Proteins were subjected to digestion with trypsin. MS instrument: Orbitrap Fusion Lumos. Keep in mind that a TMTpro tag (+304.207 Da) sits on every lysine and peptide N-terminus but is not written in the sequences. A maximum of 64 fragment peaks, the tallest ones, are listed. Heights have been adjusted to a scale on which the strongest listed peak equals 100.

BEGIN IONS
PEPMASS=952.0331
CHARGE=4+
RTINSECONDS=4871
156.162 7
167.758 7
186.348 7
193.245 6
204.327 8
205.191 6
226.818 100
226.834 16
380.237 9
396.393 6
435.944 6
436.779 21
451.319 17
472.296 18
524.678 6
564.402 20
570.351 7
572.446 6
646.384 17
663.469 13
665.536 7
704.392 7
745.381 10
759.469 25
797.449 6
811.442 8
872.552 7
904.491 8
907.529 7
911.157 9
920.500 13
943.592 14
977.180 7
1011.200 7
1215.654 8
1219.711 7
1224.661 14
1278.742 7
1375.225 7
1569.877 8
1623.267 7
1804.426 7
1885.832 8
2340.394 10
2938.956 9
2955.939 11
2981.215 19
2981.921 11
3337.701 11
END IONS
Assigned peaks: 451.319 is y1 +K; 564.402 is y2 +I; 663.469 is y3 +V; 1224.661 is y17 2+; 1375.225 is y20 2+ +TAE; 646.384 is b3 +NLN; 759.469 is b4 +I; 872.552 is b5 +L; 943.592 is b6 +A; 1569.877 is b12; 1215.654 is y17-H2O 2+
Ranked matches:
1. NLNILALTAEPN[+0.9840]GKHTETSDIDGQVIK - 80%
Measured neutral mass: 3804.103 Da